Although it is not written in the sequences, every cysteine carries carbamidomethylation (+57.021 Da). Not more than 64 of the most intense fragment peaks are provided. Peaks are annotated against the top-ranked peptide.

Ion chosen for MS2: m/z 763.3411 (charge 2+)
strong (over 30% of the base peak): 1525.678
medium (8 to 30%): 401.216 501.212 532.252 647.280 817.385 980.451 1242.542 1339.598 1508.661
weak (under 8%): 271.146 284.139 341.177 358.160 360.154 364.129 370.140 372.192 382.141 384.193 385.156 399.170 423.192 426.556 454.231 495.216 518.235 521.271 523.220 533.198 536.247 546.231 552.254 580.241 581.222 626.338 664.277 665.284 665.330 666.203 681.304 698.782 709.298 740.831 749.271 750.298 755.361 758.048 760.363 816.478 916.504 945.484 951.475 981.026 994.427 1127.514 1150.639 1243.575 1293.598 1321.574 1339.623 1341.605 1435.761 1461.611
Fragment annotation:
401.216  y3 +PER
532.252  y4 +M
647.280  y5 +D
760.363  y6 +I
817.385  y7 +G
980.451  y8 +Y
1127.514  y9 +F
1242.542  y10 +D
1339.598  y11 +P
284.139  b2 +WP
399.170  b3 +D
546.231  b4 +F
709.298  b5 +Y
994.427  b8 +GID
1321.574  y11-H2O
518.235  a4
681.304  a5
1525.678  precursor
360.154  internal PDF
523.220  internal PDFY
580.241  internal PDFYG
What it could be:
1. WPDFYGIDMPER (confident)
Error: -2.0 ppm
Backbone bonds with an ion: 9 of 11
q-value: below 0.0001
Source protein: Amidophosphoribosyltransferase (purF, A0A0H3C8U0)
Residues: 407-418
Organism: Caulobacter vibrioides
Neutral mass: 1524.668 Da

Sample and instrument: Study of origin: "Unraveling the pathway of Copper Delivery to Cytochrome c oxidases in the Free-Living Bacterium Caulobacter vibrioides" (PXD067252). Species of origin: Caulobacter vibrioides NA1000. Sample details: strain: NA1000; material: whole cells. The protein sample was treated with trypsin for digestion. The mass spectrometer used for acquisition was timsTOF Pro.